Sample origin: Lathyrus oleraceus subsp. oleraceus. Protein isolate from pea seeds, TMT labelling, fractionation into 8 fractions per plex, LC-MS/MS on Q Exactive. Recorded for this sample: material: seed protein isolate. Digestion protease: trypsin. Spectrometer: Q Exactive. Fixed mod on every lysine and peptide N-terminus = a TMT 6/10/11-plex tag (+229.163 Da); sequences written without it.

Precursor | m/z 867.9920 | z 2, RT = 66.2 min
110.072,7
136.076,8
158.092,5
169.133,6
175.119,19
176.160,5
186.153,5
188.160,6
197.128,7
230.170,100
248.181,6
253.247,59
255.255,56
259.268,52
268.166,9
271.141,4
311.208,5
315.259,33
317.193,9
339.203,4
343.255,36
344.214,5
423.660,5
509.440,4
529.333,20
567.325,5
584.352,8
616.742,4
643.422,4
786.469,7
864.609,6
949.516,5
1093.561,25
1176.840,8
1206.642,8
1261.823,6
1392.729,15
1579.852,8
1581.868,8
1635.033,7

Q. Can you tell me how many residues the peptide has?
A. It contains 14 residues.

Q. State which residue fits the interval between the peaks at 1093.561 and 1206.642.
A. The residue matching the gap of 113.081 is leucine or isoleucine (L/I), residue mass 113.084.

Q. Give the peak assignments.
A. {"y1+": 175.12, "y3+": 317.19, "y6+": 584.35, "y11+": 1093.56, "y12+": 1206.64, "y13+": 1392.73, "b1+": 343.26, "b2+": 529.33, "b5+": 786.47, "y1-NH3+": 158.09, "y6-NH3+": 567.33, "a1+": 315.26, "int. PVA": 268.17, "int. PVAA": 339.20, "immonium Y": 136.08, "intact tag": 230.17}

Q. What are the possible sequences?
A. IWLGSYTTPVAAAR (very strong, 99%)

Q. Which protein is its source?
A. AP2/ERF domain-containing protein (KIW84_051446, A0A9D4WK23, Pisum sativum), residues 59 to 72.

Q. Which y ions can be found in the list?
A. y1, y3, y6, y11, y12 and y13.

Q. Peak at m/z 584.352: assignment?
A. m/z 584.352 is labelled y6+, which refers to the last 6 residues (PVAAAR), charge 1+.